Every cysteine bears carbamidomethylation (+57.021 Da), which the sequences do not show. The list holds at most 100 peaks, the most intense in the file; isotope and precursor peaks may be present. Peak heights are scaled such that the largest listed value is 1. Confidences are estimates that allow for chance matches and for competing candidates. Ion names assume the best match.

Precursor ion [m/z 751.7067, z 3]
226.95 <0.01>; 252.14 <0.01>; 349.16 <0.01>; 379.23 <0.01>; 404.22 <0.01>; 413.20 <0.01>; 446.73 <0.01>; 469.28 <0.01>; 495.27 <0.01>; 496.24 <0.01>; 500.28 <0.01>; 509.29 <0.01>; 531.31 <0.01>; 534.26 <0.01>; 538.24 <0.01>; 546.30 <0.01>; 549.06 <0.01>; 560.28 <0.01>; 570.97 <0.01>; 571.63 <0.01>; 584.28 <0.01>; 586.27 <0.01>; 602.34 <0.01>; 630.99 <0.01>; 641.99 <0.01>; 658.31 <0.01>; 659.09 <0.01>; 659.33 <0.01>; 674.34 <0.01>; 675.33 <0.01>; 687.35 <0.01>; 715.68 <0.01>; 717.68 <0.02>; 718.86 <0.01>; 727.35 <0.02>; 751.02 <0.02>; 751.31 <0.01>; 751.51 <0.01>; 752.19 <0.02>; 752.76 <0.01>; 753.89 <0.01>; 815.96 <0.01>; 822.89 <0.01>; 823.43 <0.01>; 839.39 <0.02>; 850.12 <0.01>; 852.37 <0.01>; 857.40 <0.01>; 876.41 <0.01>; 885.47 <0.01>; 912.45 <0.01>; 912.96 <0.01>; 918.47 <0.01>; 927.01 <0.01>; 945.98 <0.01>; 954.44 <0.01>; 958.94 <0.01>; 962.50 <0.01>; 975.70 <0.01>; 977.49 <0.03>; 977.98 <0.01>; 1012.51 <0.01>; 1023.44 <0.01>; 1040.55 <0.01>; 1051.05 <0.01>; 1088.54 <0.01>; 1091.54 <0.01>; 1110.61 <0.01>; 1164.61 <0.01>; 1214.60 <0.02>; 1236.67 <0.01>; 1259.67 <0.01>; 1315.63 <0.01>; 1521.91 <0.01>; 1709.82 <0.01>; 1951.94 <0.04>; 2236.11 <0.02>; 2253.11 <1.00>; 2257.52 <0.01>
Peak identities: 839.39 y7; 718.86 y12(2+); 1709.82 y15; 1951.94 y17; 954.44 b8; 534.26 b9(2+); 1214.60 b10; 1315.63 b11; 413.20 b3-H2O; 2253.11 p
Putative peptide: SK(+86.04)EIESGHIFTVNDQFTSK (confidence 0.40); or other (confidence 0.60)
Neutral mass: 2252.098 Da

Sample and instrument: The sample derives from Mus musculus. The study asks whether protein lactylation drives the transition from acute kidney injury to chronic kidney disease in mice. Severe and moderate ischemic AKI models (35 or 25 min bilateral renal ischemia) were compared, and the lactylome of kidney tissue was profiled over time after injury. Conditions of this sample: material: kidney. Proteolytic enzyme: trypsin. Data were collected on timsTOF Pro. Fragment peaks have been charge-reduced to 1+ wherever their charge could be determined.